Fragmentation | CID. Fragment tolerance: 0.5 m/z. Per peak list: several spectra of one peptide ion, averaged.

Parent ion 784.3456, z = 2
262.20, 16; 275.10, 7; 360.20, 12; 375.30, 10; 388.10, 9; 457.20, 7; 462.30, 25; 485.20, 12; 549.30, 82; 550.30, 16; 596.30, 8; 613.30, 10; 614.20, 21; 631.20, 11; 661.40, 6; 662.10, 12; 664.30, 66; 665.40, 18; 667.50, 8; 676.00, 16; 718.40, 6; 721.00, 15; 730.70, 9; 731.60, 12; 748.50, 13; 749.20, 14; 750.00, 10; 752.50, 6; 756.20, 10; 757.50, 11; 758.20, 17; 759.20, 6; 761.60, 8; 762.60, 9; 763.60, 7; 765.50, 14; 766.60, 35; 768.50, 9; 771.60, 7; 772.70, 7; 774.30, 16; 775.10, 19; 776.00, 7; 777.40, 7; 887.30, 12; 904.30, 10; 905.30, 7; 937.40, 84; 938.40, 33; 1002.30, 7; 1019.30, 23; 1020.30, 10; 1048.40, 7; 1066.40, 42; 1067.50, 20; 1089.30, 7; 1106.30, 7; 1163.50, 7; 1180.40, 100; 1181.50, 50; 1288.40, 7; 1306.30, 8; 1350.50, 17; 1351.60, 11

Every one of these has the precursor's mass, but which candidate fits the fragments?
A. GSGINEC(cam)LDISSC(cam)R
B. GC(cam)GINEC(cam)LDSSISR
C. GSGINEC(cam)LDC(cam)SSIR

B, i.e. GC(cam)GINEC(cam)LDSSISR.

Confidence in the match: 99%
Peak annotations: y2 at 262.20 | b3 at 275.10 | a4 at 360.20 | y3 at 375.30 | b4 at 388.10 | y4 at 462.30 | b5-NH3 at 485.20 | y5 at 549.30 | y5 iso1 at 550.30 | b6-H2O at 613.30 | b6-NH3 at 614.20 | b6 at 631.20 | y6 at 664.30 | y6 iso1 at 665.40 | y12^2 at 676.00 | b7-NH3 at 774.30 | y7 at 777.40 | b8-NH3 at 887.30 | b8 at 904.30 | b8 iso1 at 905.30 | y8 at 937.40 | y8 iso1 at 938.40 | b9-NH3 at 1002.30 | b9 at 1019.30 | b9 iso1 at 1020.30 | y9-H2O at 1048.40 | y9 at 1066.40 | y9 iso1 at 1067.50 | b10-NH3 at 1089.30 | b10 at 1106.30 | y10-NH3 at 1163.50 | y10 at 1180.40 | y10 iso1 at 1181.50 | b12-H2O at 1288.40 | b12 at 1306.30 | y12 at 1350.50 | y12 iso1 at 1351.60